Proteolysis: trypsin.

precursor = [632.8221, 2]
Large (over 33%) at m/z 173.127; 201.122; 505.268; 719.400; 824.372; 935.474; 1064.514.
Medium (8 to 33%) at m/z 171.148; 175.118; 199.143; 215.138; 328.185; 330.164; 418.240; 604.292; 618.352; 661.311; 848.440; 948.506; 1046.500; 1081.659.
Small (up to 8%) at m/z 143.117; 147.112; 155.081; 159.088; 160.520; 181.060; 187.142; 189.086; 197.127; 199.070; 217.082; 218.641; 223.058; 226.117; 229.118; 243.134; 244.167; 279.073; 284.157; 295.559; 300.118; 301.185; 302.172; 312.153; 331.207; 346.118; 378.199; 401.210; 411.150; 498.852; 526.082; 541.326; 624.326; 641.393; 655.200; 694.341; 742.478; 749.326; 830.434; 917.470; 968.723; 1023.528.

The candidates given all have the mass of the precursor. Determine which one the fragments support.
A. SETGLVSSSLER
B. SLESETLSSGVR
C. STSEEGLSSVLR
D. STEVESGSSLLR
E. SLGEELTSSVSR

Candidate B, SLESETLSSGVR.

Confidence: almost certain
Peak assignments:
173.127 a2+
175.118 y1+
187.142 internal TL-CO
189.086 internal ES-CO
197.127 internal TL-H2O
199.070 internal ES-H2O
201.122 b2+
215.138 internal TL
217.082 internal ES
243.134 internal LE
302.172 a3+
312.153 b3-H2O+
330.164 b3+
331.207 y3+
401.210 y4-NH3+
418.240 y4+
505.268 y5+
618.352 y6+
719.400 y7+
830.434 y8-H2O+
848.440 y8+
917.470 y9-H2O+
935.474 y9+
1046.500 y10-H2O+
1064.514 y10+